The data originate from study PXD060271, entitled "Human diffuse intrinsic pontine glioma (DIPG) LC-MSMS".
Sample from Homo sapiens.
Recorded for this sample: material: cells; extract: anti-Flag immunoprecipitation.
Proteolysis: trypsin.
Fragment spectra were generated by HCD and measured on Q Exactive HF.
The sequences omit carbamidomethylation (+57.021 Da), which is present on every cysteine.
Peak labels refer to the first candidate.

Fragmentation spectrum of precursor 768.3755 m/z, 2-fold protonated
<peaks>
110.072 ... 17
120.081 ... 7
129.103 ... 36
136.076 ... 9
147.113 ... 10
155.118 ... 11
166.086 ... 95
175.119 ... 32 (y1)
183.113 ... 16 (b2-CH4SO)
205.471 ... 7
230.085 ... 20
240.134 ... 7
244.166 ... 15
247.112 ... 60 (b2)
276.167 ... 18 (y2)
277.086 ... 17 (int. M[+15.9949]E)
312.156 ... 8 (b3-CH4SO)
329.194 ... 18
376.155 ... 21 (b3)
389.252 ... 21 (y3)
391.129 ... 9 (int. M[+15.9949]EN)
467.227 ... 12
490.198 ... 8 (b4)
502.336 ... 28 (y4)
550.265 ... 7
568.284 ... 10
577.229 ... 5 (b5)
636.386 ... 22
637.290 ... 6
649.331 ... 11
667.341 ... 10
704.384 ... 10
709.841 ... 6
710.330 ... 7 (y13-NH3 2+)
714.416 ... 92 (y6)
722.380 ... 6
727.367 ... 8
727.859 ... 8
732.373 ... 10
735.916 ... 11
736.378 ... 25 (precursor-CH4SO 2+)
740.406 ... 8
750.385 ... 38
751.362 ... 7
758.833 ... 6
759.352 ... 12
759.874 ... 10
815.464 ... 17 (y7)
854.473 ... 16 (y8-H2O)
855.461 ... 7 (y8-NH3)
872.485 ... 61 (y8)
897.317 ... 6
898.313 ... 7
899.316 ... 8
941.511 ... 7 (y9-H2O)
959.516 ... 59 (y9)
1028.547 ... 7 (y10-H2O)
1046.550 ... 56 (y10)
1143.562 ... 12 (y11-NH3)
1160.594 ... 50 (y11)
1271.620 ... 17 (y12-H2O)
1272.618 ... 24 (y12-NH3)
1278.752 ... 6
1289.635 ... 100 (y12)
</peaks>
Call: VM[+15.9949]ENSSGTPDILTR (99%)
Formula: C62H106N18O25S
Calculated monoisotopic mass: 1534.7297 Da
Precursor mass error: +4.4 ppm
Share of listed intensity explained: 62%
Cleavages seen: 11 of 13